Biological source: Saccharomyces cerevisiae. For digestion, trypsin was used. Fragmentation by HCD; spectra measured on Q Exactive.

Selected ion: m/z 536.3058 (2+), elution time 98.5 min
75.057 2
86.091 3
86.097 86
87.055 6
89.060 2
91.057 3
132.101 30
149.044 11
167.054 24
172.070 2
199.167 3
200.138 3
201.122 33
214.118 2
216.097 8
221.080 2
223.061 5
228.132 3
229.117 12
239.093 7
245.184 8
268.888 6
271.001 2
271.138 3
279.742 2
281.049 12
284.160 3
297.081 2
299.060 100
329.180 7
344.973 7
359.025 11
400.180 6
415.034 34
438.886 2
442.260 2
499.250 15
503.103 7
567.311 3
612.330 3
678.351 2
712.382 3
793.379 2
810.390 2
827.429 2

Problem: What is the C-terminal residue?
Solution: L/I, leucine or isoleucine.

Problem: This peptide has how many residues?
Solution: The peptide is 10 residues long.

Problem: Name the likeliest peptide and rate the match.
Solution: DLGNVLTNLL
How sure: 99%

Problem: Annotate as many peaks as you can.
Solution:
86.097: immonium L/I
201.122: a_2
132.101: y_1
499.250: b_5
229.117: b_2
216.097: int(TN)
245.184: y_2
329.180: int(LTN)
87.055: immonium N
400.180: b_4
271.138: int(GNV)
228.132: int(NL)
200.138: int(NL-CO)
612.330: b_6
810.390: b_8-NH3
827.429: b_8
214.118: int(NV)
442.260: y_4-H2O
172.070: int(GN)

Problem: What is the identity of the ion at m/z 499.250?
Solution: The identity of the m/z 499.250 peak is b_5: the first 5 residues (DLGNV), charge 1+.

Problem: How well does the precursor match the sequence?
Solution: The calculated m/z comes out at 536.3059, for an error of -0.1 ppm.

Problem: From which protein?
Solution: Pre-rRNA-processing protein ESF2 (ESF2, P53743), residues 307 to 316.